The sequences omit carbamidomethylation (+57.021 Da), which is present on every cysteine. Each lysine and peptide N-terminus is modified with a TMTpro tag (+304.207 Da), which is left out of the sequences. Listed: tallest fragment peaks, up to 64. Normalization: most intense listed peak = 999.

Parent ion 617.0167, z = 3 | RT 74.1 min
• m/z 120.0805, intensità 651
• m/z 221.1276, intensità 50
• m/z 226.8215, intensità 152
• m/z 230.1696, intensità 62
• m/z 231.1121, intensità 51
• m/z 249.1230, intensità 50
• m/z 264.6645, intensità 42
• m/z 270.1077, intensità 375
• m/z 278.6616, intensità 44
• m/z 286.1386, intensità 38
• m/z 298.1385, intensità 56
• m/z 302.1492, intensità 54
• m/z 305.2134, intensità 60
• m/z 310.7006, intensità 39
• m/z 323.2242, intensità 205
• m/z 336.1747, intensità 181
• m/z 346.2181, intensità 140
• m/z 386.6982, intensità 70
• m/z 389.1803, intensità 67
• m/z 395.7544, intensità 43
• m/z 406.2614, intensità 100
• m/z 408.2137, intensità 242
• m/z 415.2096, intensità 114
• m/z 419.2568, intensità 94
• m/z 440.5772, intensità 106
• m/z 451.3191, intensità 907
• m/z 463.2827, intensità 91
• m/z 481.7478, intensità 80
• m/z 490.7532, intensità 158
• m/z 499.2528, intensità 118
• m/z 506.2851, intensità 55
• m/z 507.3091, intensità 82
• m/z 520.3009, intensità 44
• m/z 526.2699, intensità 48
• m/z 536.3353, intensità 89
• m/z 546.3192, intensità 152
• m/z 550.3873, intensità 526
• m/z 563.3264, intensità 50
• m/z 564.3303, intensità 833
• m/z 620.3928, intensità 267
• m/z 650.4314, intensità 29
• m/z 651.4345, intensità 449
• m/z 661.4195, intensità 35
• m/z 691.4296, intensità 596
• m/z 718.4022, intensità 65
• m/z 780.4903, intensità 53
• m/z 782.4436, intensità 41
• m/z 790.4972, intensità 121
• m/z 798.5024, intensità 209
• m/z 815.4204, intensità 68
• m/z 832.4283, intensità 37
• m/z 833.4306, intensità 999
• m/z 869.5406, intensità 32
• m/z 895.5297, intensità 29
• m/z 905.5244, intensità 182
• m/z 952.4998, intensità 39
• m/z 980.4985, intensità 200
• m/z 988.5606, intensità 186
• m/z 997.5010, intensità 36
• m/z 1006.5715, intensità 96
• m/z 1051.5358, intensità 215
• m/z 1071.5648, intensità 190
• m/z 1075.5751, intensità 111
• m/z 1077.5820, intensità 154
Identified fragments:
y_1: 451.32
y_2: 550.39
y_3: 651.43
y_4: 798.50
y_5: 869.54
b_1: 406.26
b_2: 463.28
b_3: 564.33
b_5: 718.40
b_6: 833.43
b_7: 980.50
b_8: 1051.54
y_4-H2O: 780.49
b_3-H2O: 546.32
b_6-H2O: 815.42
a_3: 536.34
a_7: 952.50
int. FT-CO: 221.13
int. FT-H2O: 231.11
int. FT: 249.12
int. PGD: 270.11
F immonium: 120.08
whole tag: 305.21
Best hit: TGTPGDFAFTVK - 99%
Modifications: only the fixed ones
Calculated mass: 1848.0278 Da
Precursor error: +0.2 ppm
Matched intensity: 58%
Backbone bonds with an ion: 10 of 11
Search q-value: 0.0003
Taxon: Bdellovibrio bacteriovorus
Residues whose order the peaks leave open: P4-G5

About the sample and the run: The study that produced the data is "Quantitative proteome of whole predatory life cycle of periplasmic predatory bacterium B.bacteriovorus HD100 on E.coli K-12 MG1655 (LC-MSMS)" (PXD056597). Taxon: Bdellovibrio bacteriovorus HD100. Recorded for this sample: strain: HD100 and K-12 MG1655; material: cell pellet; genotype: wild type; medium: Ca/HEPES buffer. The digest was prepared with trypsin. Instrument for these spectra: Orbitrap Fusion Lumos.